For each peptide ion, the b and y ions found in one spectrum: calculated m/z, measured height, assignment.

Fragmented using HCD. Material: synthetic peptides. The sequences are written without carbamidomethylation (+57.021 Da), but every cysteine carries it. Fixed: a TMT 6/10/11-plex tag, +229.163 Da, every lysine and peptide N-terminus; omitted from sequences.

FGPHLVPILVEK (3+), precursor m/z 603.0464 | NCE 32
334.690 (int. 100) [b4^2]
391.232 (int. 75) [b5^2]
927.608 (int. 66) [y6]
717.471 (int. 38) [y4]
604.387 (int. 35) [y3]
880.524 (int. 35) [b6]
440.766 (int. 32) [b6^2]
505.318 (int. 29) [y2]
781.456 (int. 23) [b5]
668.372 (int. 22) [b4]
464.307 (int. 20) [y6^2]
376.276 (int. 13) [y1]
377.239 (int. 10) [b1]
531.313 (int. 7) [b3]
545.834 (int. 7) [b8^2]
830.555 (int. 7) [y5]
434.260 (int. 6) [b2]
489.292 (int. 5) [b7^2]
602.376 (int. 3) [b9^2]
1026.676 (int. 3) [y7]
513.842 (int. 2) [y7^2]
359.239 (int. 1) [y4^2]

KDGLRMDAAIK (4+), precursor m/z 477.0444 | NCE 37
425.581 (int. 100) [b7^3]
376.276 (int. 62) [y1]
631.434 (int. 42) [y4]
602.358 (int. 32) [y9^2]
489.360 (int. 30) [y2]
351.731 (int. 28) [b2^2]
708.905 (int. 24) [b9^2]
560.397 (int. 17) [y3]
637.868 (int. 14) [b7^2]
343.559 (int. 11) [b5^3]
673.387 (int. 11) [b8^2]
436.784 (int. 10) [b4^2]
472.939 (int. 10) [b9^3]
449.260 (int. 8) [b8^3]
380.242 (int. 7) [b3^2]
702.455 (int. 6) [b2]
746.461 (int. 6) [y5]
765.447 (int. 6) [b10^2]
659.871 (int. 4) [y10^2]
877.501 (int. 4) [y6]
294.218 (int. 3) [b1^2]
580.355 (int. 2) [b6^2]
245.184 (int. 1) [y2^2]

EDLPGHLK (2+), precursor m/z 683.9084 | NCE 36
474.240 (int. 100) [b2]
780.493 (int. 68) [y5]
376.276 (int. 45) [y1]
587.324 (int. 39) [b3]
489.360 (int. 38) [y2]
893.577 (int. 31) [y6]
878.457 (int. 19) [b6]
359.213 (int. 12) [b1]
991.541 (int. 12) [b7]
626.419 (int. 11) [y3]
741.398 (int. 10) [b5]
390.750 (int. 6) [y5^2]
1008.604 (int. 5) [y7]

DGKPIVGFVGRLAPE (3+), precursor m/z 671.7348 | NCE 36
345.197 (int. 100) [b1]
835.004 (int. 59) [y14^2]
245.113 (int. 41) [y2]
485.310 (int. 24) [b5^2]
534.845 (int. 19) [b6^2]
380.242 (int. 16) [b3^2]
945.515 (int. 16) [y9]
563.355 (int. 14) [b7^2]
636.889 (int. 14) [b8^2]
686.424 (int. 8) [b9^2]
1044.584 (int. 8) [y10]
1254.720 (int. 8) [y12]
148.060 (int. 5) [y1]
642.357 (int. 5) [y6]
741.425 (int. 5) [y7]
316.150 (int. 3) [y3]
428.768 (int. 3) [b4^2]
714.934 (int. 3) [b10^2]
806.493 (int. 3) [y13^2]
888.494 (int. 3) [y8]

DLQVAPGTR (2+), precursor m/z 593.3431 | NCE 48
586.340 (int. 100) [b3]
345.197 (int. 77) [b1]
175.119 (int. 44) [y1]
458.281 (int. 43) [b2]
841.489 (int. 26) [y8]
685.408 (int. 25) [b4]
430.241 (int. 24) [y4]
501.278 (int. 12) [y5]
600.346 (int. 8) [y6]
756.445 (int. 8) [b5]
728.405 (int. 5) [y7]
276.167 (int. 4) [y2]
333.188 (int. 2) [y3]
421.248 (int. 1) [y8^2]

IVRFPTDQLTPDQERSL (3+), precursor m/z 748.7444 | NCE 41
529.813 (int. 100) [b7^2]
632.336 (int. 47) [y5]
844.416 (int. 29) [y7]
593.843 (int. 26) [b8^2]
343.254 (int. 19) [b1]
299.716 (int. 17) [b3^2]
375.235 (int. 15) [y3]
650.385 (int. 13) [b9^2]
700.909 (int. 12) [b10^2]
1186.606 (int. 12) [y10]
442.323 (int. 11) [b2]
1058.620 (int. 11) [b7]
806.948 (int. 10) [b12^2]
945.464 (int. 10) [y8]
747.363 (int. 7) [y6]
472.300 (int. 6) [b6^2]
132.102 (int. 5) [y1]
219.134 (int. 5) [y2]
504.278 (int. 4) [y4]
598.424 (int. 4) [b3]
373.250 (int. 2) [b4^2]
422.712 (int. 2) [y7^2]
951.489 (int. 2) [y16^2]
1301.633 (int. 2) [y11]
1499.734 (int. 2) [y13]
935.499 (int. 1) [b14^2]
1402.681 (int. 1) [y12]

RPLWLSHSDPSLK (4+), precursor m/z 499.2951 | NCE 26
441.245 (int. 100) [b9^3]
661.364 (int. 70) [b9^2]
337.226 (int. 52) [y4^2]
673.445 (int. 39) [y4]
376.276 (int. 19) [y1]
489.360 (int. 16) [y2]
576.392 (int. 13) [y3]
502.607 (int. 12) [b11^3]
560.335 (int. 9) [b7^2]
402.903 (int. 5) [b8^3]
603.851 (int. 5) [b8^2]
473.596 (int. 4) [b10^3]
491.805 (int. 4) [b6^2]
373.892 (int. 3) [b7^3]
394.739 (int. 3) [y5^2]
753.407 (int. 3) [b11^2]
540.302 (int. 2) [b12^3]
788.472 (int. 2) [y5]

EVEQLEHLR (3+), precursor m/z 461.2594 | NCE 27
554.305 (int. 100) [y4]
587.324 (int. 85) [b3]
425.262 (int. 76) [y3]
715.382 (int. 76) [b4]
458.281 (int. 69) [b2]
667.389 (int. 49) [y5]
213.135 (int. 24) [y3^2]
334.198 (int. 21) [y5^2]
288.203 (int. 20) [y2]
175.119 (int. 18) [y1]
359.213 (int. 15) [b1]
547.788 (int. 13) [b7^2]
828.466 (int. 13) [b5]
277.656 (int. 10) [y4^2]
398.227 (int. 10) [y6^2]
795.447 (int. 9) [y6]
957.509 (int. 8) [b6]
512.283 (int. 2) [y8^2]
462.749 (int. 1) [y7^2]
924.490 (int. 1) [y7]

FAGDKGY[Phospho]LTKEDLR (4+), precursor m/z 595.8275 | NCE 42
288.203 (int. 100) [y2]
175.119 (int. 23) [y1]
620.324 (int. 9) [b4]
698.369 (int. 9) [b12^3]
377.239 (int. 7) [b1]
517.805 (int. 5) [b6^2]
403.230 (int. 3) [y3]
448.276 (int. 3) [b2]
489.295 (int. 2) [b5^2]
505.297 (int. 2) [b3]
587.662 (int. 2) [y10^3]
639.320 (int. 2) [b7^2]
736.064 (int. 2) [b13^3]
660.027 (int. 1) [b11^3]

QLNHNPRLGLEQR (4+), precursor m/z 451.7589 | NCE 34
484.785 (int. 100) [y8^2]
541.807 (int. 46) [y9^2]
585.356 (int. 36) [b3]
358.229 (int. 26) [b1]
610.336 (int. 21) [y10^2]
303.178 (int. 19) [y2]
471.313 (int. 18) [b2]
361.711 (int. 16) [b4^2]
418.732 (int. 14) [b5^2]
407.227 (int. 13) [y10^3]
602.326 (int. 8) [y5]
175.119 (int. 6) [y1]
432.220 (int. 6) [y3]
667.358 (int. 6) [y11^2]
715.410 (int. 6) [y6]
545.304 (int. 3) [y4]
722.415 (int. 3) [b4]
363.875 (int. 2) [b7^3]
436.259 (int. 2) [y7^2]
630.362 (int. 2) [b9^2]
723.900 (int. 2) [y12^2]
501.286 (int. 1) [b11^3]